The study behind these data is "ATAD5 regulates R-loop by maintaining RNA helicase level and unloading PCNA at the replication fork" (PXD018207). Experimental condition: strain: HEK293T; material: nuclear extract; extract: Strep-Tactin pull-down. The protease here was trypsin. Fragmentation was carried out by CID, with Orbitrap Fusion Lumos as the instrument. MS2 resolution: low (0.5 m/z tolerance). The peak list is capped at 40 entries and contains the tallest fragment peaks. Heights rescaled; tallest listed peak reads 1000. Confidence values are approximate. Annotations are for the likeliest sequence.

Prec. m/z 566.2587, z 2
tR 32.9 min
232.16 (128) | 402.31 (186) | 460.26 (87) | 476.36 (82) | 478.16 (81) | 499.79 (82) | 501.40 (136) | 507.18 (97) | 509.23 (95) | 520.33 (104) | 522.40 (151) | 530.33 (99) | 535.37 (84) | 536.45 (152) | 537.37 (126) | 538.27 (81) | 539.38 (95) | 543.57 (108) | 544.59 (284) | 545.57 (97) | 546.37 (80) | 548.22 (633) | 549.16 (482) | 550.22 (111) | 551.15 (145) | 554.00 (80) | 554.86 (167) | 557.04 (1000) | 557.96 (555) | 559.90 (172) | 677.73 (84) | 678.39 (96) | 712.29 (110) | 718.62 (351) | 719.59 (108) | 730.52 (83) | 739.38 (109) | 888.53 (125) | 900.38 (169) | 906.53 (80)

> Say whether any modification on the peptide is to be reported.
Yes. The peptide carries the following: trioxidation on C5.

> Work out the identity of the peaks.
y2 232.16
y4 402.31
y5 501.40
prec-H2O++ 557.04
b7-H2O 712.29
y7 739.38
b9 900.38

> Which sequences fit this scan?
SFSAC[+47.9847]SVGLGR
Confidence: probable

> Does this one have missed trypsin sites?
Zero missed sites.

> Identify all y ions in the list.
y2, y4, y5 and y7.

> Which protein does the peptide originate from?
Keratin, type I cuticular Ha5 (KRT35, Q92764), residues 48 to 58.

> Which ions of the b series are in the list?
b9.